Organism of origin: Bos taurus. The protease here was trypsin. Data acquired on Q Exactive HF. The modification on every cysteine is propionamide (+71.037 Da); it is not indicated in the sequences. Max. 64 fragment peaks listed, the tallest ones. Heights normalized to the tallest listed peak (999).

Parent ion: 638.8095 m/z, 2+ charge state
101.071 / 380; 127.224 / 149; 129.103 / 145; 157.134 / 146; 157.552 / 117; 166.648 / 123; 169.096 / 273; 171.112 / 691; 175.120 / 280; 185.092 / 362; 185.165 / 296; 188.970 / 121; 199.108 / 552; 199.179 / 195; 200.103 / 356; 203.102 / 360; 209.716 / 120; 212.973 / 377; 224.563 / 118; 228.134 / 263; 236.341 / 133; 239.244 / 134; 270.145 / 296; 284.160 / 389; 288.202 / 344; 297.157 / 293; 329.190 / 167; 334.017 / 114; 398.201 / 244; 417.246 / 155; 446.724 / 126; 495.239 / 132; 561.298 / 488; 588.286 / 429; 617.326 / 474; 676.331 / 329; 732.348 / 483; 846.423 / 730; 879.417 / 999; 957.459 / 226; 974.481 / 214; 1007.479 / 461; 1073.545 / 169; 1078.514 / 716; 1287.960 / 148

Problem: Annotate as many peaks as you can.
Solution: 175.120: y1, 288.202: y2, 417.246: y3, 617.326: y5, 732.348: y6, 879.417: y7, 1007.479: y8, 1078.514: y9, 588.286: y10++, 199.108: b2, 270.145: b3, 398.201: b4, 495.239: y8-H2O++, 171.112: a2, 169.096: int. PA, 200.103: int. AQ, 297.157: int. PAQ, 101.071: Imm-Q

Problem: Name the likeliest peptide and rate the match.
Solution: TPAQFDAEELR (0.99)

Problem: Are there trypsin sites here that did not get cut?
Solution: There are none.

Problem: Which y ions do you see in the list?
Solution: y1, y2, y3, y5, y6, y7, y8, y9 and y10.

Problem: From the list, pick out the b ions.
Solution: b2, b3 and b4.